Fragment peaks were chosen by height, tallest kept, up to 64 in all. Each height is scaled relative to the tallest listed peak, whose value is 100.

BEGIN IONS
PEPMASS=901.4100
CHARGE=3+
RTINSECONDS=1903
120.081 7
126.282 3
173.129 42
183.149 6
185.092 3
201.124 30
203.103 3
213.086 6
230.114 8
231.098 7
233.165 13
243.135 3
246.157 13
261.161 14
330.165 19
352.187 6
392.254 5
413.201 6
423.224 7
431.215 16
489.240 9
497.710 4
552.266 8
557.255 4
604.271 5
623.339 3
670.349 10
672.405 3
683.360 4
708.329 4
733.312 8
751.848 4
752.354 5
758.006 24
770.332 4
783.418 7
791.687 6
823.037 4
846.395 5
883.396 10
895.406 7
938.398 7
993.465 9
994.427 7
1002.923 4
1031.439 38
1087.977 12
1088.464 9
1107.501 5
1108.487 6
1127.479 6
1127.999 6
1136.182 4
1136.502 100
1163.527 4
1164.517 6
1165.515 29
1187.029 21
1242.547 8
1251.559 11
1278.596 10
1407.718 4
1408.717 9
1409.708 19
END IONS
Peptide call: SLETPIGEEEDSHLGDFIEDQDAR
Assignment confidence: 99%
Mods: none; Chemical formula: C113H172N30O47; Measured neutral mass: 2701.208 Da; Order not shown by the fragments: S1-L2, E9-D11, Q21-D22, A23-R24
Marked peaks:
| m/z | ion |
|---|---|
| 246.157 | y2 |
| 489.240 | y4 |
| 604.271 | y5 |
| 733.312 | y6 |
| 846.395 | y7 |
| 993.465 | y8 |
| 1108.487 | y9 |
| 1165.515 | y10 |
| 1278.596 | y11 |
| 708.329 | y12++ |
| 751.848 | y13++ |
| 938.398 | y16++ |
| 1002.923 | y17++ |
| 1031.439 | y18++ |
| 1087.977 | y19++ |
| 1136.502 | y20++ |
| 1187.029 | y21++ |
| 791.687 | y21+++ |
| 1251.559 | y22++ |
| 201.124 | b2 |
| 330.165 | b3 |
| 431.215 | b4 |
| 1107.501 | b20++ |
| 994.427 | y17-NH3++ |
| 1127.999 | y20-NH3++ |
| 1242.547 | y22-H2O++ |
| 413.201 | b4-H2O |
| 623.339 | b6-H2O |
| 173.129 | a2 |
| 895.406 | p-H2O+++ |
| 203.103 | internal-ET-CO |
| 213.086 | internal-ET-H2O |
| 231.098 | internal-ET |
| 233.165 | internal-FI-CO |
| 243.135 | internal-LE |
| 261.161 | internal-FI |
| 120.081 | Imm-F |
| 752.354 | y13++ isotope |

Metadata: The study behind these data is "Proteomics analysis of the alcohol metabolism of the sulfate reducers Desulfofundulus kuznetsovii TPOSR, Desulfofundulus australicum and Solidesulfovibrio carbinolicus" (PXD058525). The sample: organism: Desulfofundulus kuznetsovii; strain: TPOSR; material: cells; genotype: wild type; treatment: electron donor: lactate (control); dose: 20 mM; time: mid-exponential phase; setting: 55 °C. The digestion used trypsin. The measurements used Orbitrap Exploris 480 as the mass spectrometer and HCD for fragmentation.